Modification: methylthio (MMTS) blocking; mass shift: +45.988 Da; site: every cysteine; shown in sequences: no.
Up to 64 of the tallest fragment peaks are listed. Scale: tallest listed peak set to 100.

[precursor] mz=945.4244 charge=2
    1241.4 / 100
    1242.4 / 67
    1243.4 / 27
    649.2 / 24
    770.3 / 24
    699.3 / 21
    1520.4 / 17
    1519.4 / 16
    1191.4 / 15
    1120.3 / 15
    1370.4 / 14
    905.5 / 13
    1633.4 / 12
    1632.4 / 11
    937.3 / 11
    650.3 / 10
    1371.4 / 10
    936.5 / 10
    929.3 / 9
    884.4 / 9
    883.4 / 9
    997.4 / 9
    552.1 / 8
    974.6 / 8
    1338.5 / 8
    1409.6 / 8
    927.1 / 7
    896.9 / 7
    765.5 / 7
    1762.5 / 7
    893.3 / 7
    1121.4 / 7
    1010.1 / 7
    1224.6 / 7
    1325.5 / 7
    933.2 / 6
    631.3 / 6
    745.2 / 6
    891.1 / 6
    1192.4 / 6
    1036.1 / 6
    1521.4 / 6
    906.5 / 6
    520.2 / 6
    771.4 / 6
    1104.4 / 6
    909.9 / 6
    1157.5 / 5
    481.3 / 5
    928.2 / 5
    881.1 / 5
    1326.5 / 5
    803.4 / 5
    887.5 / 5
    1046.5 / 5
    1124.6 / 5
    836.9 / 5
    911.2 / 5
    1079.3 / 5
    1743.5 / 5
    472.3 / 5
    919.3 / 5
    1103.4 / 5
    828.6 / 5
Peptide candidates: {"KELCEPFNLAFANCAK": "secure, 99%"}
PTMs: only the fixed ones | Molecular formula: C82H128N20O23S4 | Bonds covered: 10 of 15 | Protein's organism: Bemisia tabaci | Precursor neutral mass: 1888.834 Da
Fragment ions:
    1241.4 / 100 (y(11))
    1242.4 / 67 (y(11) isotope)
    1243.4 / 27 (none)
    649.2 / 24 (b(5))
    770.3 / 24 (y(7))
    699.3 / 21 (y(6))
    1520.4 / 17 (y(13) isotope)
    1519.4 / 16 (y(13))
    1191.4 / 15 (b(10))
    1120.3 / 15 (b(9))
    1370.4 / 14 (y(12))
    905.5 / 13 (none)
    1633.4 / 12 (y(14) isotope)
    1632.4 / 11 (y(14))
    937.3 / 11 (precursor-NH3++)
    650.3 / 10 (b(5) isotope)
    1371.4 / 10 (y(12) isotope)
    936.5 / 10 (precursor-H2O++)
    929.3 / 9 (none)
    884.4 / 9 (none)
    883.4 / 9 (y(8))
    997.4 / 9 (y(9))
    552.1 / 8 (y(5))
    974.6 / 8 (none)
    1338.5 / 8 (b(11))
    1409.6 / 8 (b(12))
    927.1 / 7 (none)
    896.9 / 7 (none)
    765.5 / 7 (none)
    1762.5 / 7 (none)
    893.3 / 7 (b(7))
    1121.4 / 7 (b(9) isotope)
    1010.1 / 7 (none)
    1224.6 / 7 (y(11)-NH3)
    1325.5 / 7 (none)
    933.2 / 6 (none)
    631.3 / 6 (b(5)-H2O)
    745.2 / 6 (none)
    891.1 / 6 (none)
    1192.4 / 6 (b(10) isotope)
    1036.1 / 6 (none)
    1521.4 / 6 (none)
    906.5 / 6 (none)
    520.2 / 6 (b(4))
    771.4 / 6 (y(7) isotope)
    1104.4 / 6 (none)
    909.9 / 6 (none)
    1157.5 / 5 (none)
    481.3 / 5 (y(4))
    928.2 / 5 (none)
    881.1 / 5 (none)
    1326.5 / 5 (none)
    803.4 / 5 (none)
    887.5 / 5 (none)
    1046.5 / 5 (none)
    1124.6 / 5 (none)
    836.9 / 5 (none)
    911.2 / 5 (none)
    1079.3 / 5 (none)
    1743.5 / 5 (none)
    472.3 / 5 (none)
    919.3 / 5 (none)
    1103.4 / 5 (b(9)-NH3)
    828.6 / 5 (none)

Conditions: Origin (species): Bemisia tabaci. The sample: material: whole adult insects; medium: cotton seedlings. Proteins were digested with trypsin. The mass spectrometer was LTQ Orbitrap Velos. The fragment scans are low resolution (about ±0.5 m/z).